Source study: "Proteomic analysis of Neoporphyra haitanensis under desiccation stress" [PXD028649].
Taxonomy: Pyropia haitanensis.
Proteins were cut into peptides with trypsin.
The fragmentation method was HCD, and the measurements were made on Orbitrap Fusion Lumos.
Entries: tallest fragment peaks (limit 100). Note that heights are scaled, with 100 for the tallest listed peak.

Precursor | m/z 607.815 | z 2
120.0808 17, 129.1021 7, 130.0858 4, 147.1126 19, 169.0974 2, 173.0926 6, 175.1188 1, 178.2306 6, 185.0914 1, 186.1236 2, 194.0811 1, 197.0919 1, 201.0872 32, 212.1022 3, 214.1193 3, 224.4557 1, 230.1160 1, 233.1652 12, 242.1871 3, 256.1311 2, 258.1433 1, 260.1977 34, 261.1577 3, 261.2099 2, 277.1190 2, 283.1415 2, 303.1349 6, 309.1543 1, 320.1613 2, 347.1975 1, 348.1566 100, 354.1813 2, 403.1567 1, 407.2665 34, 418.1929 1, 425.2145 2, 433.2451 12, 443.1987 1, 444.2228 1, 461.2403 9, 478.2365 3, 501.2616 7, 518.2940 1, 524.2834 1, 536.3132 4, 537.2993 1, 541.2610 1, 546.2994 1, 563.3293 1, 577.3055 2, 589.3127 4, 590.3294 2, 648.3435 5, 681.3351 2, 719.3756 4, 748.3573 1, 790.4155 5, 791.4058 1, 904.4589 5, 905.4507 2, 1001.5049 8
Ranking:
#1 VNPNAAAVMAEK	0.99
Modified residues: none; Formula: C51H87N15O17S; Calculated mass: 1213.6125 Da; Share of listed intensity explained: 20%; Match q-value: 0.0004; Neutral mass: 1213.615 Da
Interpreted peaks:
m/z 129.1021: y(1)-H2O
m/z 130.0858: y(1)-NH3
m/z 147.1126: y(1)
m/z 186.1236: a(2)
m/z 197.0919: b(2)-NH3
m/z 214.1193: b(2)
m/z 258.1433: y(2)-H2O
m/z 347.1975: y(3)
m/z 425.2145: b(4)
m/z 444.2228: y(9)-NH3^2
m/z 478.2365: y(4)
m/z 501.2616: y(10)^2
m/z 577.3055: y(5)
m/z 648.3435: y(6)
m/z 719.3756: y(7)
m/z 790.4155: y(8)
m/z 904.4589: y(9)
m/z 1001.5049: y(10)